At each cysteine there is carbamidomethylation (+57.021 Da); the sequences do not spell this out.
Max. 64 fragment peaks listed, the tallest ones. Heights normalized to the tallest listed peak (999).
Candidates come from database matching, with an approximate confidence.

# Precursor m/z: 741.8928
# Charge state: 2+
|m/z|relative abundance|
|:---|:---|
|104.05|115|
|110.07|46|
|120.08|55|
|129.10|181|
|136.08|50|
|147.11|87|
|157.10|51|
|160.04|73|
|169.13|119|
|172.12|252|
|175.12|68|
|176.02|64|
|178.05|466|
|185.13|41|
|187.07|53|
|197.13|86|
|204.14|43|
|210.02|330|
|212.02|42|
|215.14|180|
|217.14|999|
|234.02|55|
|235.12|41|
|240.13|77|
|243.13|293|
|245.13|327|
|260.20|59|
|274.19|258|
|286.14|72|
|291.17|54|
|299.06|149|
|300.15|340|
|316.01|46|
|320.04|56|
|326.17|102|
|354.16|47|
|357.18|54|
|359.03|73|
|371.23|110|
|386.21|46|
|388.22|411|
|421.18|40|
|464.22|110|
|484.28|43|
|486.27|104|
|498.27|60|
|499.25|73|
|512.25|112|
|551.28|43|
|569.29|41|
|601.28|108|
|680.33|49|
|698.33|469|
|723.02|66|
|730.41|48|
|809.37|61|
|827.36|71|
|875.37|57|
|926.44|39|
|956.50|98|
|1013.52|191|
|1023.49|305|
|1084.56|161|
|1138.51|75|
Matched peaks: 147.11 -> y1 +K, 204.14 -> y2 +G, 291.17 -> y3 +S, 388.22 -> y4 +P, 730.41 -> y7 +TLQ, 956.50 -> y9 +PE, 1013.52 -> y10 +G, 1084.56 -> y11 +A, 243.13 -> b2 +IE, 300.15 -> b3 +G, 129.10 -> y1-H2O, 498.27 -> y5-H2O, 499.25 -> y5-NH3, 215.14 -> a2, 286.14 -> int(EGV), 357.18 -> int(EGVA), 569.29 -> int(PETLQ)
Best match: IEGVAGPETLQPSGK - 0.99
PTMs: none
Calculated mass: 1481.7726 Da
Error: -1.0 ppm
Explained intensity: 28%
Bond coverage: 10 of 14
Species: Mus musculus

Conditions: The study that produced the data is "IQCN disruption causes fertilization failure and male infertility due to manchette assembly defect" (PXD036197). The sample was sourced from Mus musculus. Conditions of this sample: strain: C57BL/6J; material: testis; time: 8 weeks of age; extract: calmodulin immunoprecipitation eluate. The digest was prepared with trypsin. Run on Q Exactive HF. The peak lists were processed by MaxQuant, which moves fragments of known charge to their 1+ m/z.